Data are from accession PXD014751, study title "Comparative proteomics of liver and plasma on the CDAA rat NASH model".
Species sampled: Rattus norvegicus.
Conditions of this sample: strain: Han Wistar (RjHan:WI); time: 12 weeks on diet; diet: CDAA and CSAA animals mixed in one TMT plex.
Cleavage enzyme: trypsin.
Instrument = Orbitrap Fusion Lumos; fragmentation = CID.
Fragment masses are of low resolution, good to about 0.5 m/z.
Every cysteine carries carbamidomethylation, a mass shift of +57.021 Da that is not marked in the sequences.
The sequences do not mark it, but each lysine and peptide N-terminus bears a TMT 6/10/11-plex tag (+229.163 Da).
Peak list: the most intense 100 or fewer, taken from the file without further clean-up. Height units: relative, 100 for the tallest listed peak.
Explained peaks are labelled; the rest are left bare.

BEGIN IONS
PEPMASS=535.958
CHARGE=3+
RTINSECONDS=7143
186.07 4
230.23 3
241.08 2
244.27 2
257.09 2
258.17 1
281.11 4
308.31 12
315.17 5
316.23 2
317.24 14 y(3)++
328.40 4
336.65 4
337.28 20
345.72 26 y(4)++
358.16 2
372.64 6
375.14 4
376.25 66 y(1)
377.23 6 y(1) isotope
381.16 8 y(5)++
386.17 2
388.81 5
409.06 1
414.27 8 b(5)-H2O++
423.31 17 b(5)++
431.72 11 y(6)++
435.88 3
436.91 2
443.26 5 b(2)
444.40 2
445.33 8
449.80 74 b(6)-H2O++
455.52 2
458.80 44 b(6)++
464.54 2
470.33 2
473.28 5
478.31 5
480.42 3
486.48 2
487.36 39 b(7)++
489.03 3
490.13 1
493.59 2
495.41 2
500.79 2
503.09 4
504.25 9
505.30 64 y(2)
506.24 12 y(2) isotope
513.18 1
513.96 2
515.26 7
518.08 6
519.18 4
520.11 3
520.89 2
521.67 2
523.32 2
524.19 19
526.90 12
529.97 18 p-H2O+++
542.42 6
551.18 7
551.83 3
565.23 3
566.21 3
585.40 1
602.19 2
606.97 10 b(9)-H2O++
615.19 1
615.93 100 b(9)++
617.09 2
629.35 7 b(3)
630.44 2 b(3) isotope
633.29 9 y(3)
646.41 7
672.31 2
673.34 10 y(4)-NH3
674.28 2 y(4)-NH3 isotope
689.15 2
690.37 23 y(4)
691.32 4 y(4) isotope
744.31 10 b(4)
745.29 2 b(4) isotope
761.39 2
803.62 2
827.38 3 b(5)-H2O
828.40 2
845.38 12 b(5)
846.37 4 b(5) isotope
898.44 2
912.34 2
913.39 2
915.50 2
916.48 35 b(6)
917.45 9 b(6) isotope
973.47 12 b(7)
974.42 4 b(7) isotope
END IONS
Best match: NVWDTAGQEK
P(correct): 0.99
PTMs: only the fixed ones | Calculated mass: 1604.8564 Da | Share of listed intensity explained: 73% | Bonds covered: 8 of 9 | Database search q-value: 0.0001 | Peptide ends: one end was not made by the enzyme | Residues the ladder does not order: N1-V2